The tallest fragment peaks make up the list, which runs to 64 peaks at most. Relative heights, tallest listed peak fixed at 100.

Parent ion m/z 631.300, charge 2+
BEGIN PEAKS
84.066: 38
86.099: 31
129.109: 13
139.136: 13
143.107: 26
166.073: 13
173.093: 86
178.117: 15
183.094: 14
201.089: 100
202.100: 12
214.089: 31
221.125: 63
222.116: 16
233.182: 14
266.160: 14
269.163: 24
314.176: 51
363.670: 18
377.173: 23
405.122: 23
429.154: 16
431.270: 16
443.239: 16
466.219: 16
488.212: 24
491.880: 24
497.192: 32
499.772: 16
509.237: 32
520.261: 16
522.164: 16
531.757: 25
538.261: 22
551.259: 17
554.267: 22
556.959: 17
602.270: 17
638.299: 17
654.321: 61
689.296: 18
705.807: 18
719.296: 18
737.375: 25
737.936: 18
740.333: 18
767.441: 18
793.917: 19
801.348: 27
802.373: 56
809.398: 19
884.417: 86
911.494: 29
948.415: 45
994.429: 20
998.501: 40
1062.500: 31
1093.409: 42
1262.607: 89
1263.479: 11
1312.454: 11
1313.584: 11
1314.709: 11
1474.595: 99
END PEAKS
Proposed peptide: AELFM(ox)EQQHL (99%)
Elemental formula: C55H84N14O18S
Calculated mass: 1260.5809 Da
Bonds covered: 5 of 9
From protein: Tetratricopeptide repeat protein 7A (TTC7A, Q9ULT0)
Protein positions: 718-727
Fragment matches:
L/I immonium: 86.099
a2: 173.093
b2: 201.089
y2: 269.163
b3: 314.176
y5: 654.321
b6-H2O: 719.296
y6: 801.348
y7: 948.415

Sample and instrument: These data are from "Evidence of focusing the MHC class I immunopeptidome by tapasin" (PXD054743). Species of origin: Homo sapiens. The sample: strain: LCL 721.220; material: B-lymphoblast cell line; genotype: HLA-B*44:05 with tapasin; extract: MHC class I immunoaffinity purified peptides, acid eluted; fraction: 1. The workflow contained no protease digestion step. Mass spectrometer used: TripleTOF 5600.